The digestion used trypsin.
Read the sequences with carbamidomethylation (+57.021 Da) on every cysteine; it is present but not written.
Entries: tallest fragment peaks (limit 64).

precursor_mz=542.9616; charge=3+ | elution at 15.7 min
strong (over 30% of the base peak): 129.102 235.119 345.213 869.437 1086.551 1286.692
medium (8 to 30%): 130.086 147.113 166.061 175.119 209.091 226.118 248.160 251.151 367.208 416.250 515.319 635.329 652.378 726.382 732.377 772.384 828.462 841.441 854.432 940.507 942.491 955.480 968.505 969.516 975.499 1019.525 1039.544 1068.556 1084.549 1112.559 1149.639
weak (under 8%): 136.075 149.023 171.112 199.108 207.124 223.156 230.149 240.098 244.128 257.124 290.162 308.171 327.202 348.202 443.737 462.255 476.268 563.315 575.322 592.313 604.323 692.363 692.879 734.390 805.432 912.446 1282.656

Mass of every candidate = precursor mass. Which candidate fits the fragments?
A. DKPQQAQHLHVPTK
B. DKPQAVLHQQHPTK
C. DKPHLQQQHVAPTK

C, i.e. DKPHLQQQHVAPTK.

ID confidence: 99%
Marked peaks: 129.10 (y1-H2O+) | 130.09 (y1-NH3+) | 147.11 (y1+) | 226.12 (b2-H2O+) | 230.15 (y2-H2O+) | 244.13 (b2+) | 248.16 (y2+) | 308.17 (int. HVA) | 327.20 (y3-H2O+) | 345.21 (y3+) | 348.20 (int. PHL) | 416.25 (y4+) | 515.32 (y5+) | 575.32 (y10++) | 604.32 (int. PHLQQ) | 652.38 (y6+) | 732.38 (b13-NH3++) | 975.50 (b8+) | 1019.53 (y9-NH3+) | 1112.56 (b9+) | 1149.64 (y10+) | 1282.66 (b11+) | 1286.69 (y11+)
Probable co-eluting peptide: KTQYSTISR (2+), giving 175.12 (y1+) | 563.32 (y5+) | 726.38 (y6+) | 854.43 (y7+) | 955.48 (y8+)